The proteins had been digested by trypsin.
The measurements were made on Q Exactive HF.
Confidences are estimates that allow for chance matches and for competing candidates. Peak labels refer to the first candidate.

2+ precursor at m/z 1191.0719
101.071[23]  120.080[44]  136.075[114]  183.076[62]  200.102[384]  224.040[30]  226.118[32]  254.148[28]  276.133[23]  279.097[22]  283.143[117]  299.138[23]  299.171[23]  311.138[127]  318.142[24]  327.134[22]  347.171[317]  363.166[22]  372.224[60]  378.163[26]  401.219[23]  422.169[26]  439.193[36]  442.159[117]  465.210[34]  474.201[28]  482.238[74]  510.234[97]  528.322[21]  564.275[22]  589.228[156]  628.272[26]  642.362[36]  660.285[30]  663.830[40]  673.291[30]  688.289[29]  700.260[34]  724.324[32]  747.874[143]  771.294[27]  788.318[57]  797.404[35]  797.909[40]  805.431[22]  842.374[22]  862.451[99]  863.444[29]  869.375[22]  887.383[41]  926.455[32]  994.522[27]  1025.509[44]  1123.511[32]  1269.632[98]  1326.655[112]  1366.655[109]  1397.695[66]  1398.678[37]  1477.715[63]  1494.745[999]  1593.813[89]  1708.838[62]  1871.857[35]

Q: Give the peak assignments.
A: 372.224 (y(4)); 528.322 (y(5)); 642.362 (y(6)); 805.431 (y(7)); 862.451 (y(8)); 1025.509 (y(9)); 1269.632 (y(11)); 1326.655 (y(12)); 663.830 (y(12)^2); 1397.695 (y(13)); 1494.745 (y(14)); 747.874 (y(14)^2); 1593.813 (y(15)); 797.404 (y(15)^2); 1708.838 (y(16)); 200.102 (b(2)); 347.171 (b(3)); 510.234 (b(4)); 673.291 (b(5)); 788.318 (b(6)); 887.383 (b(7)); 1477.715 (y(14)-NH3); 183.076 (b(2)-NH3); 771.294 (b(6)-NH3); 869.375 (b(7)-H2O); 482.238 (a(4)); 226.118 (internal-PAG); 276.133 (internal-QF); 279.097 (internal-YD); 283.143 (internal-FY-CO); 299.138 (internal-YY-CO); 311.138 (internal-FY); 327.134 (internal-YY); 378.163 (internal-YDV); 439.193 (internal-QFY); 442.159 (internal-YYD); 465.210 (internal-GPFY); 474.201 (internal-FYY); 589.228 (internal-FYYD); 628.272 (internal-PFYGY); 101.071 (imm Q); 120.080 (imm F); 136.075 (imm Y); 797.909 (y(15)^2 13C)

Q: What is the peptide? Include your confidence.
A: AQFYYDVPAGPFYGYNRPGAK, almost certain